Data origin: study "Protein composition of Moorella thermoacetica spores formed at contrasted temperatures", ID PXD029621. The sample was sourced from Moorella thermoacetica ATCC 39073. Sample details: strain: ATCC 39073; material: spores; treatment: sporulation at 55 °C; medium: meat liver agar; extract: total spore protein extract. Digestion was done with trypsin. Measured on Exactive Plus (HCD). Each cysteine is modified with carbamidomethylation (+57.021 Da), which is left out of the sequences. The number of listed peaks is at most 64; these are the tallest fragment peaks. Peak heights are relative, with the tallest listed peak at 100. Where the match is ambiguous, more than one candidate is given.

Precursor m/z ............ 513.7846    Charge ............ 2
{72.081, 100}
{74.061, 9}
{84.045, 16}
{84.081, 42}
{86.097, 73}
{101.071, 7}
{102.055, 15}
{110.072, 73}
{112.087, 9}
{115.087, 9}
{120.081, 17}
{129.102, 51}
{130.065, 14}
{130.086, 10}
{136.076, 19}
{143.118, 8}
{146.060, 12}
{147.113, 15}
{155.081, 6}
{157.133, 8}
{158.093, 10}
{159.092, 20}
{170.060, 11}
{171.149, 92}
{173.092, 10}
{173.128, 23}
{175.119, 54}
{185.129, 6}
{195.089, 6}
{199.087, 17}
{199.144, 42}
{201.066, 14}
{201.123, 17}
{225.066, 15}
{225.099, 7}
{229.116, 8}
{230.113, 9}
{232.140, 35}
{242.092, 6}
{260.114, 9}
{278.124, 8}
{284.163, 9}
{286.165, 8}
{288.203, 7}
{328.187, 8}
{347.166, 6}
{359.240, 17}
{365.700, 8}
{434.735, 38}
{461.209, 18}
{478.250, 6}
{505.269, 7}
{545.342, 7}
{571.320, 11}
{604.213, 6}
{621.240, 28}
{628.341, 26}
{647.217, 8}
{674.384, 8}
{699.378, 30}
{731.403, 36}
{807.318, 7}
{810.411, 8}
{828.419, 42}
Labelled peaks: 72.081 V immonium, 171.149 a2, 86.097 L/I immonium, 175.119 y1, 199.144 b2, 828.419 y8, 699.378 y7, 628.341 y6, 201.123 internal-VE-28, 359.240 y3, 84.045 E-18 immonium, 102.055 E immonium, 571.320 y5, 158.093 y1-17, 112.087 R-17 immonium, 810.411 y8-18, 229.116 internal-VE, 157.133 internal-AI-28, 328.187 b3, 286.165 y5^2, 288.203 y2, 505.269 p-17^2, 185.129 internal-AI, 155.081 internal-GP
Proposed sequence: VVEAGPDAIR
Confidence: secure
Also possible: none
PTMs: none | Formula: C44H75N13O15 | Monoisotopic mass: 1025.5506 Da | Backbone bonds with an ion: 7 of 9 | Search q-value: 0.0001 | Organism: Moorella thermoacetica